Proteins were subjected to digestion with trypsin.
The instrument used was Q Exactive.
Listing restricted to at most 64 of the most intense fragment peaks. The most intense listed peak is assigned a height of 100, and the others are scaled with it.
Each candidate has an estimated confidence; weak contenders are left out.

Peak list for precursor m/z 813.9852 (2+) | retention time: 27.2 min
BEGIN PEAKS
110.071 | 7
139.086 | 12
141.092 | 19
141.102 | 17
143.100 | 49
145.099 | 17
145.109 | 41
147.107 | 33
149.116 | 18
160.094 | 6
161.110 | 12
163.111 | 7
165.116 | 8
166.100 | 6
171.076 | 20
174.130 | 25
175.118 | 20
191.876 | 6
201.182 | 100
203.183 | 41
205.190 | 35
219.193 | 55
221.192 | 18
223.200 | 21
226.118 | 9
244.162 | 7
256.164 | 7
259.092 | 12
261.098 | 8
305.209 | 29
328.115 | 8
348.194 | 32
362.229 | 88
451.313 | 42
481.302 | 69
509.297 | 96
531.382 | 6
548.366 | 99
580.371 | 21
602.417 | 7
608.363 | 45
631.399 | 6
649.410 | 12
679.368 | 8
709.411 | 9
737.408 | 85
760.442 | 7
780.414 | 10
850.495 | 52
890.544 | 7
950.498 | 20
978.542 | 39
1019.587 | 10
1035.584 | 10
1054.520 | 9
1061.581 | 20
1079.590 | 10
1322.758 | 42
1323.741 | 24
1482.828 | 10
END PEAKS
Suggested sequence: [iTRAQ8plex]-GFVEIQTPK[iTRAQ8plex], almost certain, 99%
Precursor error: -2.7 ppm
Share of listed intensity explained: 48%
Bonds covered: 8 of 8
Measured neutral mass: 1625.956 Da
Residues whose order the peaks leave open: none
Assignments: intact tag (305.209), b1 (362.229), y1 (451.313), a2 (481.302), b2 (509.297), y2 (548.366), a3 (580.371), b3 (608.363), y3-H2O (631.399), y3 (649.410), a4 (709.411), b4 (737.408), y4-NH3 (760.442), b5 (850.495), y5 (890.544), b6 (978.542), y6 (1019.587), b7-H2O (1061.581), b7 (1079.590)